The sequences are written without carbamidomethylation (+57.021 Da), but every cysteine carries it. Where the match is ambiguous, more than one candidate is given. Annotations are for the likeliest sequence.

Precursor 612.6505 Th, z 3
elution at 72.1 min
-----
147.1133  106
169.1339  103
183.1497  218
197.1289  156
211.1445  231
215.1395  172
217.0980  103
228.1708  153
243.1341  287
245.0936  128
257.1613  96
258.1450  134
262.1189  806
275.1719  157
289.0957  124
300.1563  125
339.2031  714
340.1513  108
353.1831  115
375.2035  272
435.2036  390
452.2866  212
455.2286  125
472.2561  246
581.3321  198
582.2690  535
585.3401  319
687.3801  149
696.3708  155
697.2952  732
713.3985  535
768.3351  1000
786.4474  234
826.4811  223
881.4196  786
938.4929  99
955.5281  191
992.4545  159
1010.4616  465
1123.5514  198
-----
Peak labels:
147.1133 → y1
275.1719 → y2
435.2036 → y3
582.2690 → y4
697.2952 → y5
768.3351 → y6
881.4196 → y7
1010.4616 → y8
1123.5514 → y9
262.1189 → b2
375.2035 → b3
472.2561 → b4
585.3401 → b5
713.3985 → b6
826.4811 → b7
955.5281 → b8
257.1613 → y2-H2O
258.1450 → y2-NH3
340.1513 → y5-H2O 2+
992.4545 → y8-H2O
245.0936 → b2-NH3
455.2286 → b4-NH3
696.3708 → b6-NH3
938.4929 → b8-NH3
183.1497 → int LP-CO
211.1445 → int LP
215.1395 → int IE-CO
243.1341 → int IE
289.0957 → int CQ
300.1563 → int LAD
339.2031 → int PLQ
452.2866 → int LPLQ
581.3321 → int PLQIE
Peptide call: FNLPLQIELADFCQK
Assignment confidence: firm
Runners-up: none
Theoretical neutral mass: 1834.9288 Da
Error: +0.5 ppm
Source protein: PAS domain-containing protein (GPY51_20125, A0A6L9JNZ1)
Protein's organism: Photorhabdus laumondii
Order not fixed by the main ion series: F1-N2

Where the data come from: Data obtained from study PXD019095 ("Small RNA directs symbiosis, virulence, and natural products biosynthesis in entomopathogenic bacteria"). The biological material was derived from Photorhabdus laumondii. Cleaved with trypsin. Acquisition was done on Q Exactive.